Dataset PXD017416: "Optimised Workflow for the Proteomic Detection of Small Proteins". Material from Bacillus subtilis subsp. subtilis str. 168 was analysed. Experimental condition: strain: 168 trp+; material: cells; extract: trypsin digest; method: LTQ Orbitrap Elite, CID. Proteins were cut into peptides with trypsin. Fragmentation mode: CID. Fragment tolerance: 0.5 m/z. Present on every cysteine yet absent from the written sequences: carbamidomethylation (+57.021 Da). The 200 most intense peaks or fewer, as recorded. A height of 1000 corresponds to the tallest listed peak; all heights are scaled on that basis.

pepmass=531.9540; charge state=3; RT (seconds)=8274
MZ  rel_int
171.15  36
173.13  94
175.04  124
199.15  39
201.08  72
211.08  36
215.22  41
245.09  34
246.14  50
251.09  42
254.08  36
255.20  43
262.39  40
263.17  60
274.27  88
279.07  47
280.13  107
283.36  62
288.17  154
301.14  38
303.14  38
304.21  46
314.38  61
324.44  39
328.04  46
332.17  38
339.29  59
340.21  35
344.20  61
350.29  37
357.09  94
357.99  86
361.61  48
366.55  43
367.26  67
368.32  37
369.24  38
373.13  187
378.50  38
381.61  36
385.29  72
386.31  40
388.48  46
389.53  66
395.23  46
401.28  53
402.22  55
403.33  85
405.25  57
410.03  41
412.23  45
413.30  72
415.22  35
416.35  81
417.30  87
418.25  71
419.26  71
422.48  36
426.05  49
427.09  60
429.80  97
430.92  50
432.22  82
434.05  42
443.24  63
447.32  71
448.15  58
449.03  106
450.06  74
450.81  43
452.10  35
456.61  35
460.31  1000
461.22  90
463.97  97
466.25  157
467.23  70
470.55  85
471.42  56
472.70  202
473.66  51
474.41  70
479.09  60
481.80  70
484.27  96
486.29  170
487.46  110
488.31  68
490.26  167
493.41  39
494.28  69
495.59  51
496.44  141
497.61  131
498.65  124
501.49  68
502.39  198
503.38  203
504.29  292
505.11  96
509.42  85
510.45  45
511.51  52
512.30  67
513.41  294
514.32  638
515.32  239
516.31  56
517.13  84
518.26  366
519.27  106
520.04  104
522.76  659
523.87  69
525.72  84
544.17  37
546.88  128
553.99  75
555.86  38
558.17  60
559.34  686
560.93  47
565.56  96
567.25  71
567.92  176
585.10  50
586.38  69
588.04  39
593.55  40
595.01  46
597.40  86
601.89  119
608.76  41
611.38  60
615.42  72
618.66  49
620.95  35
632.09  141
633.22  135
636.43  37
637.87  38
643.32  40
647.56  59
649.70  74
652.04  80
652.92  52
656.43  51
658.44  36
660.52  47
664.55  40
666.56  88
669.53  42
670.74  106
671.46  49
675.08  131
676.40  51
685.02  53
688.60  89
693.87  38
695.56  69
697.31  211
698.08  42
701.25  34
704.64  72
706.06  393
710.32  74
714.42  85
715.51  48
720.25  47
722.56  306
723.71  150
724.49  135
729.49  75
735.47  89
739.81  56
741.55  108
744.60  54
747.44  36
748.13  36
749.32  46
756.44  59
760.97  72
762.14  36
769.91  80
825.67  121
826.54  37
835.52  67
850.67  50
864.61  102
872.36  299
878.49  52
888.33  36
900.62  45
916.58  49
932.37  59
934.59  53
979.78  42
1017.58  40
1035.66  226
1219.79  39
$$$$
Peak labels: 173.13 a2, 175.04 y1, 201.08 b2, 274.27 y2, 288.17 a3, 373.13 y3 or b7^2, 403.33 b4, 460.31 y4, 461.22 y4+i, 484.27 b5-18, 490.26 y8^2, 502.39 b5, 509.42 b9-18^2, 518.26 b9^2, 546.88 y9^2, 559.34 y5, 567.92 b10^2, 597.40 b6-18, 615.42 b6, 697.31 y12^2, 722.56 y6, 723.71 y6+i, 872.36 b8, 1035.66 b9
Shortlist:
* SIDSVIEQYVSVVR	99%
PTMs: none | Chemical formula: C70H116N18O24 | Theoretical neutral mass: 1592.8410 Da | Error: -0.5 ppm | Matched intensity: 28% | Cleavages seen: 9 of 13 | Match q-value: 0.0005 | Species: Bacillus subtilis | Measured neutral mass: 1592.840 Da | Order not fixed by the main ion series: S1-I2, D3-S4, E7-Q8, S11-V12